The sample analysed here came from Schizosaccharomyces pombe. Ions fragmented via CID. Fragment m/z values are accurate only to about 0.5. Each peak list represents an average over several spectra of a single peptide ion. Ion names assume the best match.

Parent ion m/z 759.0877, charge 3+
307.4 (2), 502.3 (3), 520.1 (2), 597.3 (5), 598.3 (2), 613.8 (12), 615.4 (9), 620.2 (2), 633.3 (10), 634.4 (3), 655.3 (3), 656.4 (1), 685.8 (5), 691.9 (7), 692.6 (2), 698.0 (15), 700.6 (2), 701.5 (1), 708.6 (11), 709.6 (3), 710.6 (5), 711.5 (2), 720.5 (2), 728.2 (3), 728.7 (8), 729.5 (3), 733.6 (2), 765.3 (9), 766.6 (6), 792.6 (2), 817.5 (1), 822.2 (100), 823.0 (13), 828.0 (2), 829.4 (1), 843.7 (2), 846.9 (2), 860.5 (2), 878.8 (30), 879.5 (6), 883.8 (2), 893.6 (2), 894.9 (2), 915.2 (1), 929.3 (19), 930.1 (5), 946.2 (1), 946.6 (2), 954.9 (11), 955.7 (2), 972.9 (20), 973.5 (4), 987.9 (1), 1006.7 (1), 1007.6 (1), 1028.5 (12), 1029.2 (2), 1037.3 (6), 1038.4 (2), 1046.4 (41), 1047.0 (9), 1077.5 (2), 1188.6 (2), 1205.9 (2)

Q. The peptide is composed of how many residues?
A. Peptide length = 20 residues.

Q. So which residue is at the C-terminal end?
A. K, that is, lysine.

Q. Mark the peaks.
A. 655.3 = y5; 792.6 = y6 +H; 1077.5 = y9 +ALT; 708.6 = y12^2+ +PIQ; 765.3 = y13^2+ +N; 822.2 = y14^2+ +I; 878.8 = y15^2+ +L; 929.3 = y16^2+ +T; 972.9 = y17^2+ +S; 1046.4 = y18^2+ +F; 698.0 = y18^3+; 633.3 = b6; 860.5 = b8 +IN; 613.8 = y16-18^3+; 502.3 = b5-18; 615.4 = b6-18; 634.4 = b6 isotope; 656.4 = y5 isotope

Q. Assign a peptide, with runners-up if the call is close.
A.
* AIFSTLINPIQALTHPTFYK (very high, 99%)

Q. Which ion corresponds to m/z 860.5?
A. m/z 860.5 is identified as b8, representing the first 8 residues (AIFSTLIN), charge 1+.

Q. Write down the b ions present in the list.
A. b6 and b8.